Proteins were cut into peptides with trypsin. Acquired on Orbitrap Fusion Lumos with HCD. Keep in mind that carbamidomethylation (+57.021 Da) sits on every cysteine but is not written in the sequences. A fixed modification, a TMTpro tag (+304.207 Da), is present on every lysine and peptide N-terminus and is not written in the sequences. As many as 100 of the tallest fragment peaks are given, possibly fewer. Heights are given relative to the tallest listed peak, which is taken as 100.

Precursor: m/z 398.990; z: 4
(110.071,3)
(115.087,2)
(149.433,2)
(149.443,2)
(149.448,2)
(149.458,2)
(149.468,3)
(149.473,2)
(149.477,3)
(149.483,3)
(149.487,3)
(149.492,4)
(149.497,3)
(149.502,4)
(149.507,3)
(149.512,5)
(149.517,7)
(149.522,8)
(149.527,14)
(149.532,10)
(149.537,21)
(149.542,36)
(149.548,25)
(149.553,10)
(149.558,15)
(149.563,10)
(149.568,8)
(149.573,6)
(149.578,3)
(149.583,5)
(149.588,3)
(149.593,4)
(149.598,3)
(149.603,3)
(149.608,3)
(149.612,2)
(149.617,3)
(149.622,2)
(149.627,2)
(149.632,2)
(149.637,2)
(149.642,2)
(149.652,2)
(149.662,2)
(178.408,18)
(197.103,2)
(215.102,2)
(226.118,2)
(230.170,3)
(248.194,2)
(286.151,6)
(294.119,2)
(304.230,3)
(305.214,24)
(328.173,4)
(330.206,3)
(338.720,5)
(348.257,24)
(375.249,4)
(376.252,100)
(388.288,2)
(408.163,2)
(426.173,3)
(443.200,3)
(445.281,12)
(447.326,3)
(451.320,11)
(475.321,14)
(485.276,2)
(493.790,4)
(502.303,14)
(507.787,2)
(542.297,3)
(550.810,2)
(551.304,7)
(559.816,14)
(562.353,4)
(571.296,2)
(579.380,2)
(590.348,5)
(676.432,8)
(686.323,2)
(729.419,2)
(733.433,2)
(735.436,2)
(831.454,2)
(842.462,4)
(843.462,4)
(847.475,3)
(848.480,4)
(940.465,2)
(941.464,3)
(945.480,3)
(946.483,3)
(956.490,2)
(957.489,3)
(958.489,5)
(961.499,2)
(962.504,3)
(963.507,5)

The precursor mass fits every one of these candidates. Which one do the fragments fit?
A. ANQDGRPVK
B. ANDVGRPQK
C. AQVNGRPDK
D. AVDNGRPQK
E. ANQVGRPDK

Option: D; peptide: AVDNGRPQK. How many b and y ions does each candidate match? 2 for A, 8 for B, 2 for C, 11 for D and 2 for E.

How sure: confident, 99%
What each peak is: 376.252 is b1 | 348.257 is a1 | 305.214 is tag ion | 475.321 is b2 | 502.303 is y6²⁺ | 559.816 is y7²⁺ | 445.281 is y5²⁺ | 451.320 is y1 | 676.432 is y3 | 551.304 is y7-NH3²⁺ | 590.348 is b3 | 338.720 is y3²⁺ | 493.790 is y6-NH3²⁺ | 328.173 is internal NGR | 562.353 is a3 | 447.326 is a2 | 330.206 is y3-NH3²⁺ | 443.200 is internal DNGR | 579.380 is y2 | 507.787 is b7²⁺ | 550.810 is y7-H2O²⁺